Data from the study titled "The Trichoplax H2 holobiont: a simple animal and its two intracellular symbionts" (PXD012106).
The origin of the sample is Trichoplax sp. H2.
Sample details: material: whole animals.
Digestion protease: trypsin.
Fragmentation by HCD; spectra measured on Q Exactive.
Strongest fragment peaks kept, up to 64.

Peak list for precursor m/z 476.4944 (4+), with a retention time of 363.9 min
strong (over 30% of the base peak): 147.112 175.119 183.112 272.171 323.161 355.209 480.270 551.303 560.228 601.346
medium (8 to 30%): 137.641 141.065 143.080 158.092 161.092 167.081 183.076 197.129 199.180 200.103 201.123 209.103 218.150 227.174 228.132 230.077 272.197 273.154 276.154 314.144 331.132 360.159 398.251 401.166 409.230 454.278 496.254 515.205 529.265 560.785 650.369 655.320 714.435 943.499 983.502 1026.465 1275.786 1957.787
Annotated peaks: 158.092 is y1-NH3 | 175.119 is y1 | 228.132 is b2 | 272.171 is y2 | 276.154 is y5 2+ | 314.144 is internal NAQ | 409.230 is y3 | 480.270 is y4 | 551.303 is y5 | 560.785 is y10 2+ | 650.369 is y6 | 983.502 is y9
Matches:
* INAQLENHDAFVAAHPR - secure, 99%
Mods: none | Theoretical neutral mass: 1901.9496 Da | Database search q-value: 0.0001 | Source protein: maleylacetoacetate isomerase (TRIADDRAFT_32265, B3SAD2) | Residues: 184-200 | Neutral mass: 1901.948 Da